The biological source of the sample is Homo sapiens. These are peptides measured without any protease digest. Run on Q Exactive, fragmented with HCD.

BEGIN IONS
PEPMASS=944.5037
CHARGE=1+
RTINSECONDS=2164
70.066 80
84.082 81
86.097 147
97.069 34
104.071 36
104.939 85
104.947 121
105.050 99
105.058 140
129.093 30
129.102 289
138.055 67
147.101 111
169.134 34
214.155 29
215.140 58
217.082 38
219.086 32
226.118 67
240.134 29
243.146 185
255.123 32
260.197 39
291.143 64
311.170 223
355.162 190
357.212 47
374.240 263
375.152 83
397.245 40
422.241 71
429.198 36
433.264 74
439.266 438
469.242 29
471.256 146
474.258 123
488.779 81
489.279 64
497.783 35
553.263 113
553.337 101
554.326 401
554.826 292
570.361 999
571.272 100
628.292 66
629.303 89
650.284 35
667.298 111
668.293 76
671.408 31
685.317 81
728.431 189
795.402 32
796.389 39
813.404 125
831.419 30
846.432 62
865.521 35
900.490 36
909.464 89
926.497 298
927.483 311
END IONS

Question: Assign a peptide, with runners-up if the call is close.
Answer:
1) SEGTPVNKL (high)

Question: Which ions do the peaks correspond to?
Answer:
| m/z | ion |
|---|---|
| 570.361 | y5 |
| 439.266 | internal-PVNK |
| 927.483 | p-NH3 |
| 926.497 | p-H2O |
| 374.240 | y3 |
| 311.170 | internal-PVN |
| 728.431 | y7 |
| 243.146 | internal-NK |
| 86.097 | imm(L/I) |
| 813.404 | b8 |
| 553.263 | b6-H2O |
| 553.337 | y5-NH3 |
| 571.272 | b6 |
| 375.152 | b4 |
| 685.317 | b7 |
| 84.082 | imm(K-NH3) |
| 70.066 | imm(P) |
| 668.293 | b7-NH3 |
| 260.197 | y2 |
| 796.389 | b8-NH3 |
| 217.082 | b2 |
| 795.402 | b8-H2O |
| 671.408 | y6 |

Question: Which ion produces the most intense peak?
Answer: The ion observed at m/z 570.361 is y5. It represents the last 5 residues (PVNKL), charge 1+.

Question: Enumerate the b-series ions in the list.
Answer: b2, b4, b6, b7 and b8.